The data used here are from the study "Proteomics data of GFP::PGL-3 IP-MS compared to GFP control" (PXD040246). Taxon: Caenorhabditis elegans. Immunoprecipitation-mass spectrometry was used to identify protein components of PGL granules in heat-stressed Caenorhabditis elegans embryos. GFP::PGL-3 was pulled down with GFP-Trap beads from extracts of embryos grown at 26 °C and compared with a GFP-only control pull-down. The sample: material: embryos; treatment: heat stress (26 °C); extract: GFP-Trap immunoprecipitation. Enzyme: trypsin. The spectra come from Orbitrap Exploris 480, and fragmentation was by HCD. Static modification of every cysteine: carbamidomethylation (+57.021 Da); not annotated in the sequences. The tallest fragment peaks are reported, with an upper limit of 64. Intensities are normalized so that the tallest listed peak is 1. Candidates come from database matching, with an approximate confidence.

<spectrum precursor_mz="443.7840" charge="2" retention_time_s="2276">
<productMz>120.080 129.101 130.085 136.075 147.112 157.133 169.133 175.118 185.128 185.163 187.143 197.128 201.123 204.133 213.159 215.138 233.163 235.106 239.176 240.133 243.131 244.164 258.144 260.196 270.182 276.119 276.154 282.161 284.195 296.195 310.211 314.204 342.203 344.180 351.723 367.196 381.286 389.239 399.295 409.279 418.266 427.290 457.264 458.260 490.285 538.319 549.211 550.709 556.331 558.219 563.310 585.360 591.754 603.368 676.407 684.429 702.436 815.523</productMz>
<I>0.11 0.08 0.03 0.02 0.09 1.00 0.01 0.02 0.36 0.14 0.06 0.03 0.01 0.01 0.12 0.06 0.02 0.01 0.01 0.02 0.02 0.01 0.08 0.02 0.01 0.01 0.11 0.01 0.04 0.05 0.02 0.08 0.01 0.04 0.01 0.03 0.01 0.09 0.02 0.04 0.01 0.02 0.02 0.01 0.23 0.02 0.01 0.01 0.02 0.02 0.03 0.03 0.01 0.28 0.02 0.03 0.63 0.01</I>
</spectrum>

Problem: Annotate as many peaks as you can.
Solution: [(147.112, "y1 +K"), (276.154, "y2 +E"), (389.239, "y3 +L"), (490.285, "y4 +T"), (603.368, "y5 +L"), (702.436, "y6 +V"), (351.723, "y6^2"), (815.523, "y7 +I"), (185.128, "b2 +AI"), (284.195, "b3 +V"), (129.101, "y1-H2O"), (130.085, "y1-NH3"), (258.144, "y2-H2O"), (585.360, "y5-H2O"), (684.429, "y6-H2O"), (157.133, "a2"), (185.163, "internal IV-CO"), (187.143, "internal LT-CO"), (197.128, "internal LT-H2O"), (213.159, "internal IV"), (215.138, "internal LT"), (243.131, "internal LE"), (296.195, "internal VLT-H2O"), (314.204, "internal VLT"), (344.180, "internal TLE"), (427.290, "internal IVLT"), (457.264, "internal LTLE")]

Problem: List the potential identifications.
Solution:
- AIVLTLEK - confident

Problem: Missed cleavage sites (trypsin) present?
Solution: No missed cleavages.

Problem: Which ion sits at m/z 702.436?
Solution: The peak at m/z 702.436 is y6: the last 6 residues (VLTLEK), charge 1+.